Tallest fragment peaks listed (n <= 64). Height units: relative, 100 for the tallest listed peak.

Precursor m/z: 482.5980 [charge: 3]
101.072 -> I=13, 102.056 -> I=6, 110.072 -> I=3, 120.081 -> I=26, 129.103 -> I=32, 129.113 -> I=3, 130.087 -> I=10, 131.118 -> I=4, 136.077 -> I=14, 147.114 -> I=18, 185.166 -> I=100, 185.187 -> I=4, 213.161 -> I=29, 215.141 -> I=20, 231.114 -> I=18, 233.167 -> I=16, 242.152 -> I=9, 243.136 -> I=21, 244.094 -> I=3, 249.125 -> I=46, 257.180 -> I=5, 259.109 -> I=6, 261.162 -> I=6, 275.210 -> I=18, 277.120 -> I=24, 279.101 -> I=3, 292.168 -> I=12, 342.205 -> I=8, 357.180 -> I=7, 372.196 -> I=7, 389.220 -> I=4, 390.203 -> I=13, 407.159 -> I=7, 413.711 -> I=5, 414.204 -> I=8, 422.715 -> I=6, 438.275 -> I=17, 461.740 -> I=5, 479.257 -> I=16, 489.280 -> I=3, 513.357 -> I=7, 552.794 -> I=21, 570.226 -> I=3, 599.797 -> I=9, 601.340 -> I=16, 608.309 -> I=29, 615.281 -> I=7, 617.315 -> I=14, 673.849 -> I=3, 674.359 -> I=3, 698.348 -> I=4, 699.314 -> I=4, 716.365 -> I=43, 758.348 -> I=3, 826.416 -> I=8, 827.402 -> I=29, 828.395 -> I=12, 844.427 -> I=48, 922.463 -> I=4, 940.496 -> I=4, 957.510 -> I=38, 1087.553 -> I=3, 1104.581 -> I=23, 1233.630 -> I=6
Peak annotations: 147.114 [y1 +K] | 275.210 [y2 +K] | 438.275 [y3 +Y] | 601.340 [y4 +Y] | 716.365 [y5 +D] | 844.427 [y6 +Q] | 422.715 [y6(2+)] | 957.510 [y7 +L] | 479.257 [y7(2+)] | 1104.581 [y8 +F] | 552.794 [y8(2+)] | 1233.630 [y9 +E] | 617.315 [y9(2+)] | 213.161 [b2 +VI] | 342.205 [b3 +E] | 489.280 [b4 +F] | 129.103 [y1-18] | 130.087 [y1-17] | 698.348 [y5-18] | 826.416 [y6-18] | 827.402 [y6-17] | 413.711 [y6-18(2+)] | 414.204 [y6-17(2+)] | 1087.553 [y8-17] | 608.309 [y9-18(2+)] | 185.166 [a2] | 215.141 [internal IE-28] | 233.167 [internal FL-28] | 242.152 [internal LQ] | 243.136 [internal IE] | 244.094 [internal QD] | 249.125 [internal EF-28] | 259.109 [internal EF-18] | 261.162 [internal FL] | 277.120 [internal EF] | 279.101 [internal DY] | 292.168 [internal YK] | 357.180 [internal LQD] | 372.196 [internal IEF-18] | 389.220 [internal FLQ] | 390.203 [internal IEF] | 407.159 [internal QDY] | 570.226 [internal QDYY] | 101.072 [Q immonium] | 102.056 [E immonium] | 120.081 [F immonium] | 136.077 [Y immonium]
Proposed peptide: VIEFLQDYYKK - 99%
Mods: none
Formula: C70H104N14O19
Monoisotopic mass: 1444.7602 Da
Precursor error: +8.3 ppm
Intensity explained: 89%
Backbone bonds with an ion: 9 of 10
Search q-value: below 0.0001
Protein match: Sulfurtransferase TusE (C3Y92_13645, A0A4P6HS79)
Location: 49-59
Observed mass: 1444.772 Da
Order not fixed by the main ion series: V1-I2

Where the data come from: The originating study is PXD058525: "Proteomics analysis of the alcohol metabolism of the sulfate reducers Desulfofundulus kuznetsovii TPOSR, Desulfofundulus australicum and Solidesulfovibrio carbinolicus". Sample details: material: cells; genotype: wild type; treatment: electron donor: ethanol; dose: 20 mM; medium: sulfate basal medium with cobalt and vitamin B12; time: mid-exponential phase. Proteins were cut into peptides with trypsin. Spectra were recorded on Orbitrap Exploris 480 using HCD fragmentation.